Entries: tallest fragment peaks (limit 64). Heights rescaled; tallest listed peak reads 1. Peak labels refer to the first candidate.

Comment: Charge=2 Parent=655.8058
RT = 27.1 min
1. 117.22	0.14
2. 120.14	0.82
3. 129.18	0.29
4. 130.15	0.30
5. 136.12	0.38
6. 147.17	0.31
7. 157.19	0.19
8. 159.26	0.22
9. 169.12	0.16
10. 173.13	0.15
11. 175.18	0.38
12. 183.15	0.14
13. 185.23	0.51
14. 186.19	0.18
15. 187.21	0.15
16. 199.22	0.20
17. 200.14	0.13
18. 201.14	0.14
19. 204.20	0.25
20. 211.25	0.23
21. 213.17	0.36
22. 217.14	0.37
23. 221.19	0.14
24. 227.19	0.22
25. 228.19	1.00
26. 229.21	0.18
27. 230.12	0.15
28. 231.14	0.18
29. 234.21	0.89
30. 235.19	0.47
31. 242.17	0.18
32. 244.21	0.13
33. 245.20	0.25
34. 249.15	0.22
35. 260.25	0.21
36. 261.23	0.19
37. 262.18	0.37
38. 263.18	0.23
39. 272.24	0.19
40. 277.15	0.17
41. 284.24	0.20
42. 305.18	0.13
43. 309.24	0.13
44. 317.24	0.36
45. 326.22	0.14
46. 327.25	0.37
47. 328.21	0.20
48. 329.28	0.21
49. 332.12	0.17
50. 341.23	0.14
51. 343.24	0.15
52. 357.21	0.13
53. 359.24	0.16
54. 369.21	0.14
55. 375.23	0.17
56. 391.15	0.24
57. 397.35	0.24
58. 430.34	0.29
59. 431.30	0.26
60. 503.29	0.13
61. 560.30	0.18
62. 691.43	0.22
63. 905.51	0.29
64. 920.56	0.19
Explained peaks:
- 120.14: F immonium
- 129.18: y1-H2O
- 130.15: y1-NH3
- 147.17: y1
- 204.20: y2
- 234.21: a2
- 244.21: b2-H2O
- 245.20: b2-NH3
- 262.18: b2
- 317.24: y3
- 391.15: b3
- 431.30: y4
- 560.30: y5
- 691.43: y6
- 920.56: y8
Best match: NFETQMENLGK
Posterior probability: 99%
Formula: C55H87N15O20S; Neutral mass: 1309.597 Da

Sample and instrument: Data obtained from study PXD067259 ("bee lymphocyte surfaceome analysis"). The sample comes from Apis mellifera. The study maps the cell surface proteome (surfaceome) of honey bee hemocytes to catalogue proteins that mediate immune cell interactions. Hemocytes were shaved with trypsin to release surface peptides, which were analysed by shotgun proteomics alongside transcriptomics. Protein digestion was performed with trypsin. Fragmentation was carried out by HCD, with Orbitrap Exploris 240 as the instrument. Low-resolution MS/MS; allow 0.5 m/z on fragment masses.